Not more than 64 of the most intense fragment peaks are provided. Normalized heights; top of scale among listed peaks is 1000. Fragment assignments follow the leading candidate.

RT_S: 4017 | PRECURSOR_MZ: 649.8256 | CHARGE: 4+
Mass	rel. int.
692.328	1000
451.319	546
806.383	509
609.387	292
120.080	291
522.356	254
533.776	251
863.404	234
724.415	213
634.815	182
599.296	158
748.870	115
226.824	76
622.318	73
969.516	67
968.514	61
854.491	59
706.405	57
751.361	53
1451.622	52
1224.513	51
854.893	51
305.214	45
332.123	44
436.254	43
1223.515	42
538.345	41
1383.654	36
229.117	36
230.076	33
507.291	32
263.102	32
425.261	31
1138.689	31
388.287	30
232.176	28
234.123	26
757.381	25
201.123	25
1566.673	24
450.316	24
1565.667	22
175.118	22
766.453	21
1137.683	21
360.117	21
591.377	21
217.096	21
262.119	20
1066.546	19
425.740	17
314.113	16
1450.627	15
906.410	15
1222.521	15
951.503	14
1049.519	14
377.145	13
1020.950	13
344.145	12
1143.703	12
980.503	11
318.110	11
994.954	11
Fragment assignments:
451.319 y_1
522.356 y_2
609.387 y_3
724.415 y_4
425.740 b_4²⁺
1066.546 b_6
533.776 b_6²⁺
599.296 b_7²⁺
634.815 b_8²⁺
1383.654 b_9
692.328 b_9²⁺
748.870 b_10²⁺
806.383 b_11²⁺
863.404 b_12²⁺
591.377 y_3-H2O
706.405 y_4-H2O
1049.519 b_6-NH3
854.893 b_12-NH3²⁺
201.123 int DL-CO
229.117 int DL
230.076 int DN
234.123 int NF-CO
262.119 int NF
263.102 int FD
318.110 int DMA
344.145 int DLD
377.145 int DNF
120.080 Imm-F
305.214 intact tag
First choice: [TMTpro]-YRPETDMADLDNFDSAK[TMTpro]
Est. probability: 0.99
Formula: C100[13C]14H176N24[15N]4O38S
Error: -1.5 ppm
Share of listed intensity explained: 80%
Bond coverage: 12 of 16
Precursor neutral mass: 2595.273 Da
Order taken from the database: Y1-E4, T5-D6
Looks chimeric with: [TMTpro]-MADENLDSVEIHLR (3+, m/z 649.34): y_1 175.118, y_3 425.261, b_2 507.291, y_4 538.345, b_3 622.318, b_4 751.361, y_6 766.453, y_8 968.514

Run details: Enzyme: trypsin. MS instrument: Orbitrap Fusion Lumos.